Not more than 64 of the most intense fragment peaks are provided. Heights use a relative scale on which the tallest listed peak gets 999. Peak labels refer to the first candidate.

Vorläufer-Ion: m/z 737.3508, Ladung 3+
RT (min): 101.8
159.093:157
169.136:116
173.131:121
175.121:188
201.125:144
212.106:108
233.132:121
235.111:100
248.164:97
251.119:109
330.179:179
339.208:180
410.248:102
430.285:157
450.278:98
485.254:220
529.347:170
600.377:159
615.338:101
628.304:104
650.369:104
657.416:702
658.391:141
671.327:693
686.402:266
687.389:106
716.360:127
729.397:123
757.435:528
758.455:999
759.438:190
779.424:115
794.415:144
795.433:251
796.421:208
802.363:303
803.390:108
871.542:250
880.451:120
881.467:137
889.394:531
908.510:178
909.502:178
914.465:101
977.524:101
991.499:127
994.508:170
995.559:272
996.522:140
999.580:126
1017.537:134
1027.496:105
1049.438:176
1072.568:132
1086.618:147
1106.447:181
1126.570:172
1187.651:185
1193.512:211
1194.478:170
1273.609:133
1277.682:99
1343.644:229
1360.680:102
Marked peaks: y1 at 175.121 | int(PLQ) at 339.208 | b4 at 410.248 | y3 at 485.254 | y5 at 671.327 | b6 at 686.402 | b7 at 757.435 | y6 at 802.363 | y7 at 889.394 | b9 at 1017.537 | y8 at 1049.438 | y9 at 1106.447
ID: APLQYLAPYSGC(+57.02)SMGEYFR
Confidence in the match: 99%
PTMs: carbamidomethylation on C12
Elemental formula: C100H144N24O29S2
Precursor mass error: +15.1 ppm
Explained intensity: 28%
Bond coverage: 11 of 18
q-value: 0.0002
Protein match: ATP synthase F(1) complex subunit alpha, mitochondrial (ATP5F1A, P25705)
Position in protein: 283-301
Neutral mass: 2209.031 Da
Termini: one end was not made by the enzyme
Residues whose order the peaks leave open: A1-Q4, Y5-L6, P8-Y9, G15-E16, Y17-F18

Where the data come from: Species of origin: Homo sapiens. Experimental condition: strain: HK-2; material: cells; treatment: sodium oxalate. The enzyme used for digestion was trypsin. Spectra were recorded on Q Exactive using HCD fragmentation.